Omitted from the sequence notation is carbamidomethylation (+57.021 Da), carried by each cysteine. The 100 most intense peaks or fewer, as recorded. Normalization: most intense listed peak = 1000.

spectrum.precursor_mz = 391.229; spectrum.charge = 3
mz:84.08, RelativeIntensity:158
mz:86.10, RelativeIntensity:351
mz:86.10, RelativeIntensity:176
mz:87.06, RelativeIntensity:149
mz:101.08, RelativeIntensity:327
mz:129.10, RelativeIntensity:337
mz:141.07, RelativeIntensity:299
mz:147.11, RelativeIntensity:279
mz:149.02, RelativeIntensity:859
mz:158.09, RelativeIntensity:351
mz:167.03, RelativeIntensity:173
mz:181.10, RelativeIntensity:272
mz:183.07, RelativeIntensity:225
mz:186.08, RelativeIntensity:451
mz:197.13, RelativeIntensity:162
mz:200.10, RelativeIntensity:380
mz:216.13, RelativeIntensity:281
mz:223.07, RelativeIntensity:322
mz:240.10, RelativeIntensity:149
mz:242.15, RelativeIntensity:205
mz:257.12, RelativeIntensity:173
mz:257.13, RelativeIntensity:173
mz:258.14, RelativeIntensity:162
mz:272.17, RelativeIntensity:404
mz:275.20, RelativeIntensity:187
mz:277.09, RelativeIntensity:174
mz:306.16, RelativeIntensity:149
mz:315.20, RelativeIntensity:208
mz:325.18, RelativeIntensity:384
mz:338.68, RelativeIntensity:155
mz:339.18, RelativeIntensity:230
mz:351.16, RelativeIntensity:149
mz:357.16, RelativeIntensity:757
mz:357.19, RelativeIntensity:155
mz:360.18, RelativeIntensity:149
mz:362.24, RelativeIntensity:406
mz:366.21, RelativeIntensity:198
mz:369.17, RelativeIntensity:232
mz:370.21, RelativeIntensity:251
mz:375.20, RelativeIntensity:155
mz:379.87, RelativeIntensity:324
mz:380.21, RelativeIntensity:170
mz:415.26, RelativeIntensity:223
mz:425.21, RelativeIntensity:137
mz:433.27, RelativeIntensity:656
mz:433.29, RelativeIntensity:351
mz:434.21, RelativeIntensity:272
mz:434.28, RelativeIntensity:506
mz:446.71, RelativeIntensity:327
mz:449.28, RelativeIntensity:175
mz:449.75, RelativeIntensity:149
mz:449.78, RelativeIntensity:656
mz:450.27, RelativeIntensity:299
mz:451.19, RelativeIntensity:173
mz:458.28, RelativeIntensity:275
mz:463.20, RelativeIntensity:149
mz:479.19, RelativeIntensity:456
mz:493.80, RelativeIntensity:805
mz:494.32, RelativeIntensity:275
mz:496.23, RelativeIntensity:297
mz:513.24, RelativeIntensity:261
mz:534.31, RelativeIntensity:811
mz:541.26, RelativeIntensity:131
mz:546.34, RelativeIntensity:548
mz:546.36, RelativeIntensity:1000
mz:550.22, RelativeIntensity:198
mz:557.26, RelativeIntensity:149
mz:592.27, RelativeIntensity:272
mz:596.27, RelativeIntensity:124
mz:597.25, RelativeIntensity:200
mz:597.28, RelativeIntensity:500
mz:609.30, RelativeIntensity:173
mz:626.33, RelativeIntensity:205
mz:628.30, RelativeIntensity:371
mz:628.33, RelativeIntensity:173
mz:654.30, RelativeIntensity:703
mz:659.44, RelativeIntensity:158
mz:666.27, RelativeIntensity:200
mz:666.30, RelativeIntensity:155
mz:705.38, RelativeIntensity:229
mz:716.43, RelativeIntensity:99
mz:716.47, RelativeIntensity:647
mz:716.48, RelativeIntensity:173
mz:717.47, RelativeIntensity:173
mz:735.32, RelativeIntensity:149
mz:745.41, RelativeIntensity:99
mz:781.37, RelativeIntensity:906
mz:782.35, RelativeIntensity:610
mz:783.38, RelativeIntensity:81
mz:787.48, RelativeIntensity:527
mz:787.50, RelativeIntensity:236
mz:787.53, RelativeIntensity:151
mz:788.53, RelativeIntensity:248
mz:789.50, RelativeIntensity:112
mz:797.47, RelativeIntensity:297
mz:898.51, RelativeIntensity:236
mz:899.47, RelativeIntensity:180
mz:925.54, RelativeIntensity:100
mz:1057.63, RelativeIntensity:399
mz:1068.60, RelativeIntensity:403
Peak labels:
147.11	y1 +K
275.20	y2 +K
362.24	y3 +S
546.36	y5 +IA
659.44	y6 +I
716.47	y7 +G
787.50	y8 +A
458.28	y9^2 +Q
493.80	y10^2 +A
1057.63	y11 +A
257.12	b3 +NAA
513.24	b6 +QAG
626.33	b7 +I
415.26	y4-18
449.28	y9-18^2
449.78	y9-17^2
609.30	b7-17
242.15	AGI internal
370.21	QAGI internal
84.08	imm(K-17)
86.10	imm(L/I)
717.47	y7+i
Rank 1: NAAQAGIIASKK 0.99
Modifications: none | Chemical formula: C50H90N16O16 | Calculated mass: 1170.6721 Da | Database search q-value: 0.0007 | Measured neutral mass: 1170.665 Da | Residues the ladder does not order: I8-A9

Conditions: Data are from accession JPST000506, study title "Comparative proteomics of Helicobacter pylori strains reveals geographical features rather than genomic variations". Conditions of this sample: organism: Helicobacter pylori. The proteins underwent trypsin digestion.